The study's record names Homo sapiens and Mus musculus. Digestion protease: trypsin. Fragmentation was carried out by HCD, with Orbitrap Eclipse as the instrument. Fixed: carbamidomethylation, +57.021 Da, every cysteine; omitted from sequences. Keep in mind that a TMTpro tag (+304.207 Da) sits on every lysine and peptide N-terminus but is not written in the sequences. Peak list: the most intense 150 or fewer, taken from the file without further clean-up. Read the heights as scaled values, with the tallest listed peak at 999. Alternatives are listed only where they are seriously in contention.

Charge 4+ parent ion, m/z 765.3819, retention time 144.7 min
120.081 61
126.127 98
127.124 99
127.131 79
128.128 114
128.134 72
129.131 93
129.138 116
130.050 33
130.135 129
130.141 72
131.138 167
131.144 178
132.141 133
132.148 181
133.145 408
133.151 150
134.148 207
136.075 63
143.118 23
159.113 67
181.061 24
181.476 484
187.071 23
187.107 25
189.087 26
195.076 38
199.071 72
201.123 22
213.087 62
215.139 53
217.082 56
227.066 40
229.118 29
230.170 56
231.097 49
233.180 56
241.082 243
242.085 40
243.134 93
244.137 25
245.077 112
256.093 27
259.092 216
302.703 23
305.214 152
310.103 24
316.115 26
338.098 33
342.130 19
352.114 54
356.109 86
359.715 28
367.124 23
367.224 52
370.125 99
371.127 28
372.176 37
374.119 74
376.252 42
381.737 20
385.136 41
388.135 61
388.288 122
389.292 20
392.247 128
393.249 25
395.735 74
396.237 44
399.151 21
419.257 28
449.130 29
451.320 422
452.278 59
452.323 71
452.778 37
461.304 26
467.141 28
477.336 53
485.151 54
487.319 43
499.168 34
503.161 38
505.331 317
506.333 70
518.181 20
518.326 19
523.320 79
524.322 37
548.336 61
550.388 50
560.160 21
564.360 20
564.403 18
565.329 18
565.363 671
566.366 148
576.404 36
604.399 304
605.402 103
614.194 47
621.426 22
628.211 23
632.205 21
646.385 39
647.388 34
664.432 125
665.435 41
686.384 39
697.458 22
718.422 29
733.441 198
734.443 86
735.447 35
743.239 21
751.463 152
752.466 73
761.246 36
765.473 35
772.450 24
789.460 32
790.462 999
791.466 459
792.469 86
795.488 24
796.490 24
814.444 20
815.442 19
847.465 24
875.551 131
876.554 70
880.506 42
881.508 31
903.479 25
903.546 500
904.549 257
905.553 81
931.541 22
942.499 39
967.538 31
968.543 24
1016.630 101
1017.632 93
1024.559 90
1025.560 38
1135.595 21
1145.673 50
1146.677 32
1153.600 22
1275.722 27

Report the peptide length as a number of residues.
Residues: 22.

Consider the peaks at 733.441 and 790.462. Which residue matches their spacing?
The two peaks differ by 57.021; this matches glycine (G), residue mass 57.021.

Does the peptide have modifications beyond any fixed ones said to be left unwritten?
No, none.

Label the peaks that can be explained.
451.320 = y1, 565.363 = y2, 664.432 = y3, 751.463 = y4, 880.506 = y5, 967.538 = y6, 1024.559 = y7, 1153.600 = y8, 392.247 = b1, 505.331 = b2, 604.399 = b3, 733.441 = b4, 790.462 = b5, 903.546 = b6, 1016.630 = b7, 1145.673 = b8, 548.336 = y2-NH3, 1135.595 = y8-H2O, 487.319 = b2-H2O, 772.450 = b5-H2O, 477.336 = a2, 576.404 = a3, 875.551 = a6, 159.113 = int(SV-CO), 187.071 = int(EG), 187.107 = int(SV), 189.087 = int(SE-CO), 199.071 = int(SE-H2O), 201.123 = int(VE-CO), 215.139 = int(IE-CO), 217.082 = int(SE), 227.066 = int(ED-H2O), 229.118 = int(VE), 231.097 = int(EE-CO), 241.082 = int(EE-H2O), 243.134 = int(IE), 245.077 = int(ED), 259.092 = int(EE), 316.115 = int(EEG), 356.109 = int(EED-H2O), 370.125 = int(EEE-H2O), 372.176 = int(IEE), 374.119 = int(EED), 388.135 = int(EEE), 503.161 = int(EEED), 305.214 = intact tag, 126.127 = tag reporter, 127.124 = tag reporter, 127.131 = tag reporter, 128.128 = tag reporter, 128.134 = tag reporter, 129.131 = tag reporter, 129.138 = tag reporter, 130.135 = tag reporter, 130.141 = tag reporter, 131.138 = tag reporter, 131.144 = tag reporter, 132.141 = tag reporter, 132.148 = tag reporter, 133.145 = tag reporter, 133.151 = tag reporter, 134.148 = tag reporter, 242.085 = int(EE-H2O) M+1, 244.137 = int(IE) M+1, 371.127 = int(EEE-H2O) M+1, 393.249 = b1 M+1, 452.323 = y1 M+1, 506.333 = b2 M+1, 566.366 = y2 M+1, 605.402 = b3 M+1, 665.435 = y3 M+1, 734.443 = b4 M+1, 735.447 = b4 M+2, 752.466 = y4 M+1, 791.466 = b5 M+1, 792.469 = b5 M+2, 876.554 = a6 M+1, 881.508 = y5 M+1, 904.549 = b6 M+1, 905.553 = b6 M+2, 968.543 = y6 M+1, 1017.632 = b7 M+1, 1025.560 = y7 M+1, 1146.677 = b8 M+1

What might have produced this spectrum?
SIVEGIIEEEEEDEEGSESVNK, probability 99%

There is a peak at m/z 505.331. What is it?
At m/z 505.331: b2, corresponding to the first 2 residues (SI), charge 1+.

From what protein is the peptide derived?
Protein phosphatase methylesterase 1 (Ppme1, Q8BVQ5, Mus musculus), residues 249 to 270.